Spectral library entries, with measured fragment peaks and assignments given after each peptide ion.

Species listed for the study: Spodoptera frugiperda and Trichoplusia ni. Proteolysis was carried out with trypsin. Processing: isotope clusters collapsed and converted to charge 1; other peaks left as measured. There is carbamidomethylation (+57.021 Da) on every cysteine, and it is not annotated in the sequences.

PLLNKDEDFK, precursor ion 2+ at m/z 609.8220
120.08 1 immonium F
129.10 8 y1-H2O+
130.09 3 y1-NH3+
147.11 8 y1+
149.04 2
157.13 4
167.06 5
183.13 1
183.15 22 a2+
185.13 2
185.16 1
187.15 1
211.14 18 b2+
221.08 3
230.15 1
239.09 22
281.05 1
285.01 7
294.15 2
294.18 23 y2+
299.06 18
324.23 3 b3+
355.07 100
371.10 3
373.08 4
400.99 4
409.21 1 y3+
415.04 9
419.00 7
438.27 2 b4+
471.26 1 int LNKD
489.06 5
538.25 4 y4+
566.37 1
602.24 3
603.23 1
653.27 7 y5+
662.31 1
681.39 1 b6+
715.33 3
726.34 1
749.31 1
781.37 9 y6+
790.85 4
810.43 1 b7+
822.86 2
828.42 1
858.37 2
862.38 1
895.42 20 y7+
908.44 3 b8-NH3+
925.46 17 b8+
939.49 1
991.47 1 y8-NH3+
1005.51 2
1008.50 41 y8+
1078.45 1
1104.57 1 y9-NH3+
1121.58 17 y9+
1201.61 5
1218.63 38 parent+
1651.76 6
Chance of being right: 0.99

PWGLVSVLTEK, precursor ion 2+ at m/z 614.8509
125.07 21
129.10 5 y1-H2O+
147.11 11 y1+
147.42 8
159.09 6 immonium W
168.30 5
242.14 8
256.14 67 a2+
284.14 36 b2+
341.16 9 b3+
355.22 25
357.07 40
377.21 23 y3+
490.29 13 y4+
673.43 7
676.39 11 y6+
749.97 7
775.46 13 y7+
787.70 7
945.56 100 y9+
1131.63 43 y10+
Chance of being right: 0.99